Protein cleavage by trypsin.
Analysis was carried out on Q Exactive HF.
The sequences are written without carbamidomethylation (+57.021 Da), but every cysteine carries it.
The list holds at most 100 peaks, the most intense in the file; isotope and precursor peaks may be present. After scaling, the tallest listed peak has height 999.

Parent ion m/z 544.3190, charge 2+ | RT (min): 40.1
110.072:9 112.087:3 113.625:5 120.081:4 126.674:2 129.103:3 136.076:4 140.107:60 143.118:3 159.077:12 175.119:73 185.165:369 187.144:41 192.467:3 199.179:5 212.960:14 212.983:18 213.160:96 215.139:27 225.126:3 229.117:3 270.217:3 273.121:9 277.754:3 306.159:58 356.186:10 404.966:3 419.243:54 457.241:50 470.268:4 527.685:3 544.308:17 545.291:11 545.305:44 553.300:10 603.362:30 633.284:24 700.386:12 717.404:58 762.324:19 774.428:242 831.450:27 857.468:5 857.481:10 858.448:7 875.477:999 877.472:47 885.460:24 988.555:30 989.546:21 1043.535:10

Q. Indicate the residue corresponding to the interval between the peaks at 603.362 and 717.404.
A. It works out to 114.042, which fits asparagine (N) (residue mass 114.043).

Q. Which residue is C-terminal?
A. R = arginine.

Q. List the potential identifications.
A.
- VITGNK(+56.03)IMR [probable, 90%]

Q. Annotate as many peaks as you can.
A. y7 = 875.48, a2 = 185.17, y6 = 774.43, b2 = 213.16, y1 = 175.12, y5 = 717.40, y2 = 306.16, y3 = 419.24, int TGNK(+56.03) = 457.24, int IT-CO = 187.14, y8 = 988.56, y4 = 603.36, int IT = 215.14, int TG = 159.08, y5-NH3 = 700.39, int TGN = 273.12, y7-NH3 = 858.45, y7-H2O = 857.47, R-NH3 immonium = 112.09

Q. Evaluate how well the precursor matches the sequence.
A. With a calculated m/z of 544.3183, the error comes to +1.4 ppm.

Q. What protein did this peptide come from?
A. Small ribosomal subunit protein uS15 (RPS13, P05756), residues 65 to 73.